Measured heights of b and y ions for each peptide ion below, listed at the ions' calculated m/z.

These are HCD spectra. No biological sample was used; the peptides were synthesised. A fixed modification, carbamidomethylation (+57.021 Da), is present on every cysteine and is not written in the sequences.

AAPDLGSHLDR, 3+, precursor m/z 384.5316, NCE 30
143.081 ... 0.36 (b2) | 175.119 ... 0.47 (y1) | 240.134 ... 0.01 (b3) | 270.648 ... 0.27 (y4 2+) | 290.146 ... 0.30 (y2) |
314.164 ... 0.15 (y5 2+) | 342.675 ... 0.50 (y6 2+) | 399.217 ... 0.59 (y7 2+) | 403.230 ... 0.47 (y3) | 456.730 ... 0.63 (y8 2+) |
505.257 ... 0.26 (y9 2+) | 540.289 ... 0.27 (y4) | 627.321 ... 0.22 (y5) | 684.342 ... 1.00 (y6) | 797.426 ... 0.38 (y7) |
912.453 ... 0.39 (y8)

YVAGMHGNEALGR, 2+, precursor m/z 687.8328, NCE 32
175.119 ... 0.28 (y1) | 263.139 ... 0.30 (b2) | 345.224 ... 0.12 (y3) | 391.198 ... 0.09 (b4) | 416.262 ... 0.13 (y4) |
427.217 ... 0.54 (y8 2+) | 521.248 ... 0.44 (y10 2+) | 545.304 ... 0.10 (y5) | 556.767 ... 1.00 (y11 2+) | 606.301 ... 0.30 (y12 2+) |
716.369 ... 0.69 (y7) | 853.427 ... 0.84 (y8) | 984.468 ... 0.12 (y9) | 1041.489 ... 0.32 (y10) | 1112.527 ... 0.85 (y11)

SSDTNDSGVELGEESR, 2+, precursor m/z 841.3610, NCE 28
175.119 ... 0.15 (y1) | 262.151 ... 0.20 (y2) | 290.098 ... 0.18 (b3) | 391.146 ... 0.21 (b4) | 391.194 ... 0.13 (y3) |
577.258 ... 0.93 (y5) | 620.216 ... 0.13 (b6) | 690.342 ... 0.53 (y6) | 819.384 ... 1.00 (y7) | 918.453 ... 0.18 (y8) |
975.474 ... 0.69 (y9) | 1062.506 ... 0.70 (y10) | 1177.533 ... 0.33 (y11) | 1291.576 ... 0.29 (y12)